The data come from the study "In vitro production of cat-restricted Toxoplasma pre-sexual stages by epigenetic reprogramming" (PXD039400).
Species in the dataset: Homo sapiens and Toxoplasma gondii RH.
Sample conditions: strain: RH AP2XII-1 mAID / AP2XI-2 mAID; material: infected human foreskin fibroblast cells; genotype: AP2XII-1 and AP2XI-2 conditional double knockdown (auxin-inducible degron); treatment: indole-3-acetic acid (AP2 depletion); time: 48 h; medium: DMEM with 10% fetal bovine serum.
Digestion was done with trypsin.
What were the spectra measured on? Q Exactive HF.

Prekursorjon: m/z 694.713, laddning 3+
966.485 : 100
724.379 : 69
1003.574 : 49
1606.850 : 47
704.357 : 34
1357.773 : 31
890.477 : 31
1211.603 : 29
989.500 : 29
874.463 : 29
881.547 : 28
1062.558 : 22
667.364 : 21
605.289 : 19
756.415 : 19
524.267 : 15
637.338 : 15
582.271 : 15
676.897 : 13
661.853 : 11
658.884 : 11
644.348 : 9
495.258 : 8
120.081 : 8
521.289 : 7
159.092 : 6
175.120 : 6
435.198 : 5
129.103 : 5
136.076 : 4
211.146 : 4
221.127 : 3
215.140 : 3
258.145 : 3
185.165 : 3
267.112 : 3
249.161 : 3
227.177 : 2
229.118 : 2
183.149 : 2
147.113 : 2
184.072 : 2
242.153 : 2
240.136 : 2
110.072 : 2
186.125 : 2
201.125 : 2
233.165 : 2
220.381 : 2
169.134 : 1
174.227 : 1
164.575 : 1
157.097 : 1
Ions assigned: 175.120 is y(1), 524.267 is y(4), 637.338 is y(5), 724.379 is y(6), 966.485 is y(8), 644.348 is b(5), 890.477 is b(7), 1003.574 is b(8), 1062.558 is y(9)-17, 661.853 is y(11)-17^2, 183.149 is internal-PL-28, 201.125 is internal-SL, 211.146 is internal-PL, 227.177 is internal-IL, 120.081 is imm. F, 159.092 is imm. W
Top candidate: SW(diox)KPLVFILNQSLAMFR (85%)
Mods: dioxidation on W2; Calculated mass: 2081.1132 Da; Stretches of unproven order: S1-L5, V6-F7, N10-Q11, A14-F16